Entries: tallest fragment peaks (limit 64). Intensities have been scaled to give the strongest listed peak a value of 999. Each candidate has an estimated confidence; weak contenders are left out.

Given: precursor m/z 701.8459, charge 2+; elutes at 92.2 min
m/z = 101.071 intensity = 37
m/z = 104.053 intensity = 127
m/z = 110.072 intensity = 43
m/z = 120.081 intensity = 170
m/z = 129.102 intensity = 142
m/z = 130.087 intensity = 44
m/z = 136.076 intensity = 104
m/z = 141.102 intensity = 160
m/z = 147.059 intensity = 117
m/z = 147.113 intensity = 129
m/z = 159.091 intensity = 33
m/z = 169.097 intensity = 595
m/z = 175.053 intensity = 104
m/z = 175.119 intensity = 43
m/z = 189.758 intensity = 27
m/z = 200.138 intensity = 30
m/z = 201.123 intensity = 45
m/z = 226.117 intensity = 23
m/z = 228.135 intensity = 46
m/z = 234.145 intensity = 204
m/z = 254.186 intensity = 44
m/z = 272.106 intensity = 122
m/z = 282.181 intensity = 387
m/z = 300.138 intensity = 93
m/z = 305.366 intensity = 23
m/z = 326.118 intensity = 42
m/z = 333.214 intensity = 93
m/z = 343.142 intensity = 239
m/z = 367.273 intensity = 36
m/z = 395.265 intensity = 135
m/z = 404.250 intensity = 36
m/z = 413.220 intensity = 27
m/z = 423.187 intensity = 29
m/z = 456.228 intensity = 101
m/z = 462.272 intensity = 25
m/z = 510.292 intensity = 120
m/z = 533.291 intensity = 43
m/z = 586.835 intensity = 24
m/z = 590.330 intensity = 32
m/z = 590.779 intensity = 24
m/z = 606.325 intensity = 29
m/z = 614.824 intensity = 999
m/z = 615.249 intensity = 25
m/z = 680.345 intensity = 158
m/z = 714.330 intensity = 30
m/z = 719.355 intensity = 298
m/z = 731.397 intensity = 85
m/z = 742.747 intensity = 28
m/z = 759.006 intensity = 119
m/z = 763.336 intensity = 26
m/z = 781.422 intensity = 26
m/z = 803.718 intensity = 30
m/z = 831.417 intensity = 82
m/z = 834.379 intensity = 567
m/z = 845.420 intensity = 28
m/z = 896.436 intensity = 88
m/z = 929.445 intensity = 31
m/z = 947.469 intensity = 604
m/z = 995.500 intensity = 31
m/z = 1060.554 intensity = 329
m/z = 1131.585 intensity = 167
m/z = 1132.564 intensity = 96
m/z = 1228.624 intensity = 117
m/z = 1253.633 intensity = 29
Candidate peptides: {"(+43.01)-MPAILDGEEAVSK": "confident"}
PTMs: carbamylation on the N-terminus; Monoisotopic mass: 1401.6810 Da; Mass error: -2.7 ppm; Protein: Abasic site processing protein HMCES (HMCES, Q96FZ2); Residues: 213-225; Organism: Homo sapiens; Stretches of unproven order: G7-E8
Labelled peaks:
  147.113 y1
  234.145 y2
  333.214 y3
  404.250 y4
  533.291 y5
  719.355 y7
  834.379 y8
  947.469 y9
  1060.554 y10
  1131.585 y11
  614.824 y12++
  175.053 b1
  272.106 b2
  343.142 b3
  456.228 b4
  129.102 y1-H2O
  130.087 y1-NH3
  929.445 y9-H2O
  147.059 a1
  141.102 PA-CO internal
  169.097 PA internal
  282.181 PAI internal
  395.265 PAIL internal
  510.292 PAILD internal
  104.053 Imm-M

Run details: The sample analysed here came from Homo sapiens. Sample conditions: strain: U2OS; treatment: hydroxyurea; time: 24 h; extract: His10-SUMO-2 conjugate purification (denaturing). Protein cleavage by trypsin. Fragmentation type: HCD.